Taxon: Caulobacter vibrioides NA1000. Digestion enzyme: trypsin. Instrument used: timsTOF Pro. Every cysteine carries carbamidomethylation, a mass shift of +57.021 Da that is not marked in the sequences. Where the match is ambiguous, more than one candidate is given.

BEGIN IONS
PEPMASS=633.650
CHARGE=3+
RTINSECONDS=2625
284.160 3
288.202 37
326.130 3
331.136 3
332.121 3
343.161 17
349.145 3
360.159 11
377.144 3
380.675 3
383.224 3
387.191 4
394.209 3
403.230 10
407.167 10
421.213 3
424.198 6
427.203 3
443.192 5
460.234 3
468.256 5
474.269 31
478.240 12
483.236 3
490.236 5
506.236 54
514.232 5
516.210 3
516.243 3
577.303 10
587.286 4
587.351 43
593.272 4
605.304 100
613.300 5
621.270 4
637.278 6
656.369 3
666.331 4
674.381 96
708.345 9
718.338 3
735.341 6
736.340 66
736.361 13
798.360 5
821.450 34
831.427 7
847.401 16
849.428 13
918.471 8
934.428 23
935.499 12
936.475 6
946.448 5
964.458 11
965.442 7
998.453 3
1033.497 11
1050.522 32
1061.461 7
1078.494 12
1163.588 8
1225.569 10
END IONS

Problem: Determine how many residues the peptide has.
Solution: It has 17 residues.

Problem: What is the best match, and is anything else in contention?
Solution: HGPDVVMLDNFSLADLR
Assignment confidence: 0.99
Not ruled out: none close

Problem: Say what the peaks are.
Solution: 288.202 -> y2; 343.161 -> internal-LDN; 360.159 -> internal-MLD; 377.144 -> internal-DNF; 403.230 -> y3; 407.167 -> b4; 468.256 -> y8++; 474.269 -> y4; 478.240 -> a5; 506.236 -> b5; 587.286 -> b6-H2O; 587.351 -> y5; 605.304 -> b6; 656.369 -> y6-H2O; 674.381 -> y6; 708.345 -> a7; 718.338 -> b7-H2O; 736.340 -> b7; 821.450 -> y7; 831.427 -> b8-H2O; 849.428 -> b8; 918.471 -> y8-NH3; 935.499 -> y8; 946.448 -> b9-H2O; 964.458 -> b9; 1033.497 -> y9-NH3; 1050.522 -> y9; 1061.461 -> b10-NH3; 1078.494 -> b10; 1163.588 -> y10; 1225.569 -> b11

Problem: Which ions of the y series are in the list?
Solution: y2, y3, y4, y5, y6, y7, y8, y9 and y10.

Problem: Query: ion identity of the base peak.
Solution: The peak at m/z 605.304 is the ion b6, which here means the first 6 residues (HGPDVV), charge 1+.

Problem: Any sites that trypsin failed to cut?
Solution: Count: 0.